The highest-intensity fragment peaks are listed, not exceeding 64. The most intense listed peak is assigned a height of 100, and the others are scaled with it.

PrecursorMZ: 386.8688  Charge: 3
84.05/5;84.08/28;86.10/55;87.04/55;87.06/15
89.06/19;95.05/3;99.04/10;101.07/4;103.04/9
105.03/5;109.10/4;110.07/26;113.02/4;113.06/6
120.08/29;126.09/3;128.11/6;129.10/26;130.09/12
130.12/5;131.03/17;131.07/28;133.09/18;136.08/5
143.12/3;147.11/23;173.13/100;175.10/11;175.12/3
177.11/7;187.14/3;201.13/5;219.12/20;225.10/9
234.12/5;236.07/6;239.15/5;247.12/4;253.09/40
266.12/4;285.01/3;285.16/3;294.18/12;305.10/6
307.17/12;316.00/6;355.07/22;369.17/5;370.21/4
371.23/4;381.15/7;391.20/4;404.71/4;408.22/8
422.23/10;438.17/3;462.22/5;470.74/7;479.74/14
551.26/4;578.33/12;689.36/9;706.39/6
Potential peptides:
- SLDHQGINFK (confidence 75%)
- SLDHQAVNFK (confidence 25%)
The fragments do not clearly separate these candidates.
Neutral mass: 1157.585 Da
Labelled peaks, taking the likeliest candidate:
84.05/5 = immonium Q-NH3;84.08/28 = immonium K-NH3;86.10/55 = immonium L/I;87.04/55 = none;87.06/15 = immonium N
89.06/19 = none;95.05/3 = none;99.04/10 = none;101.07/4 = immonium Q;103.04/9 = none
105.03/5 = none;109.10/4 = none;110.07/26 = immonium H;113.02/4 = none;113.06/6 = none
120.08/29 = immonium F;126.09/3 = none;128.11/6 = none;129.10/26 = y1-H2O;130.09/12 = y1-NH3
130.12/5 = none;131.03/17 = none;131.07/28 = none;133.09/18 = none;136.08/5 = none
143.12/3 = none;147.11/23 = y1;173.13/100 = a2;175.10/11 = none;175.12/3 = none
177.11/7 = none;187.14/3 = none;201.13/5 = b2;219.12/20 = none;225.10/9 = int. DH-CO
234.12/5 = none;236.07/6 = none;239.15/5 = none;247.12/4 = none;253.09/40 = int. DH
266.12/4 = int. HQ;285.01/3 = none;285.16/3 = int. GIN;294.18/12 = y2;305.10/6 = none
307.17/12 = none;316.00/6 = none;355.07/22 = none;369.17/5 = none;370.21/4 = none
371.23/4 = none;381.15/7 = int. DHQ;391.20/4 = y3-NH3;404.71/4 = none;408.22/8 = y3
422.23/10 = y7(2+);438.17/3 = int. DHQG;462.22/5 = none;470.74/7 = y8-H2O(2+);479.74/14 = y8(2+)
551.26/4 = none;578.33/12 = y5;689.36/9 = y6-NH3;706.39/6 = y6

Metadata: The biological material was derived from Homo sapiens. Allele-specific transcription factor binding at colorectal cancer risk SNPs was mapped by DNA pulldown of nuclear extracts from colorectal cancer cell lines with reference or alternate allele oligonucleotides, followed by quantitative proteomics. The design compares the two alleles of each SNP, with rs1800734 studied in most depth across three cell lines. Sample conditions: strain: SNU175. enzyme=trypsin. Which fragmentation method? HCD.